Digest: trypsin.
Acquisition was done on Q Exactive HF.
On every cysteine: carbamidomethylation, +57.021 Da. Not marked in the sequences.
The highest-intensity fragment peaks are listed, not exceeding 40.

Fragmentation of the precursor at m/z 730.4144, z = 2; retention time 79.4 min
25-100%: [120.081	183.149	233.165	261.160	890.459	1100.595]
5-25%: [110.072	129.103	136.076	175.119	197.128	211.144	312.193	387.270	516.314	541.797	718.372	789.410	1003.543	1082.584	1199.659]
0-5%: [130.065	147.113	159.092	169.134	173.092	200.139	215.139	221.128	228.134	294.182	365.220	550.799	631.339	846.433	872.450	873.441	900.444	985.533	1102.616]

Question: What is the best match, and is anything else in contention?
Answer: FLVPLTASDELVR, 99%

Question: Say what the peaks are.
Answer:
175.119	y_1
387.270	y_3
516.314	y_4
631.339	y_5
718.372	y_6
789.410	y_7
890.459	y_8
1003.543	y_9
1100.595	y_10
550.799	y_10^2+
1199.659	y_11
261.160	b_2
872.450	y_8-H2O
985.533	y_9-H2O
1082.584	y_10-H2O
541.797	y_10-H2O^2+
233.165	a_2
169.134	int(VP-CO)
173.092	int(TA)
183.149	int(PL-CO)
197.128	int(VP)
211.144	int(PL)
215.139	int(LT)
294.182	int(PLT-H2O)
312.193	int(PLT)
120.081	imm. F